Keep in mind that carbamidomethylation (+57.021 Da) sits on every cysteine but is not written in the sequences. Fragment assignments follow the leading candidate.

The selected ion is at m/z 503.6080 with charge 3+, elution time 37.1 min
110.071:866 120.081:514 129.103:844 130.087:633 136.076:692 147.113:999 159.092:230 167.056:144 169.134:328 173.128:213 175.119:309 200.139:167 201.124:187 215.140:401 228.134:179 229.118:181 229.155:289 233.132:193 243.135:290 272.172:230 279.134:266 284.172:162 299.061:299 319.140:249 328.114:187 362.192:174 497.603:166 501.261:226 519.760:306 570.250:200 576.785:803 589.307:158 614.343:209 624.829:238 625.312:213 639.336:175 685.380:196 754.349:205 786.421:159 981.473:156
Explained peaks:
y_1 147.11
H immonium 110.07
y_1-18 129.10
b_10^2 576.79
y_1-17 130.09
b_9^2 519.76
b_4 501.26
b_11^2 625.31
b_5 614.34
b_6 685.38
y_6^2 362.19
p-18^3 497.60
b_7 786.42
Matches: {"RCLALATHDNPLK": "firm"}
Mods: only the fixed ones; Theoretical neutral mass: 1507.7929 Da; Bond coverage: 8 of 12; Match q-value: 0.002; Taxon: Mus musculus; Peptide ends: one end was not made by the enzyme

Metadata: Sample organism: Mus musculus. The sample: material: brain tryptic digest; dose: 100 ng peptide injected. Proteolysis was carried out with trypsin. Recorded with HCD fragmentation (instrument: Q Exactive).